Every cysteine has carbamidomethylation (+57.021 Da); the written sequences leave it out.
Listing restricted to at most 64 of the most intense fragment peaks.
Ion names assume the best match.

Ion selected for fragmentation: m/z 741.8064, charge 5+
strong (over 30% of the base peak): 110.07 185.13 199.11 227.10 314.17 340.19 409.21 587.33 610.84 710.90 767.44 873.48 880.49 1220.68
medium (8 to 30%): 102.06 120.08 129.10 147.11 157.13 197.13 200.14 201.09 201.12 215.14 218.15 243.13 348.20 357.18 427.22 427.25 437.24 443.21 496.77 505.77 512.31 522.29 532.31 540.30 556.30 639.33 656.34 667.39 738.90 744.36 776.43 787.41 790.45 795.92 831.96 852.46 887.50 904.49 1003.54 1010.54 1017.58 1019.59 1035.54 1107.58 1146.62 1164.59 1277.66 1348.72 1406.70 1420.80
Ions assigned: 147.11 [y1 +K], 218.15 [y2 +A], 532.31 [y5 +TNV], 776.43 [y7 +MI], 873.48 [y8 +P], 437.24 [y8^2], 1010.54 [y9 +H], 505.77 [y9^2], 667.39 [y12^2 +LPI], 1420.80 [y13 +S], 710.90 [y13^2], 767.44 [y14^2 +I], 831.96 [y15^2 +E], 880.49 [y16^2 +P], 587.33 [y16^3], 185.13 [b2 +IA], 314.17 [b3 +E], 427.25 [b4 +L], 556.30 [b5 +E], 744.36 [b7 +MG], 1107.58 [b10 +LLH], 1220.68 [b11 +L], 610.84 [b11^2], 1348.72 [b12 +Q], 738.90 [b13^2 +Q], 795.92 [b14^2 +N], 852.46 [b15^2 +I], 129.10 [y1-18], 200.14 [y2-18], 201.12 [y2-17], 496.77 [y9-18^2], 787.41 [b14-17^2], 157.13 [a2], 197.13 [int. IT-18], 199.11 [int. PE-28], 201.09 [int. AE], 215.14 [int. IT], 227.10 [int. PE], 243.13 [int. EL], 340.19 [int. EIP], 348.20 [int. PIH], 357.18 [int. NIE], 427.22 [int. PEIS], 443.21 [int. AELE], 540.30 [int. PEISL], 656.34 [int. PMITNV], 102.06 [imm E], 110.07 [imm H]
Candidate peptides:
  IAELEMGLLHLQQNIEIPEISLPIHPMITNVAK: 99%
Modified residues: none
Elemental formula: C167H278N42O48S2
Calculated mass: 3704.0045 Da
Explained intensity: 85%
Bonds covered: 22 of 32
Protein: Cytoplasmic dynein 1 heavy chain 1 (DYNC1H1, Q14204)
Protein's organism: Homo sapiens

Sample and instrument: This one is from Homo sapiens. Recorded for this sample: strain: HEK293; material: cells; extract: total proteome; method: SILAC labelling; fraction: 09. Digestion: trypsin. The technique used to fragment the peptides was HCD.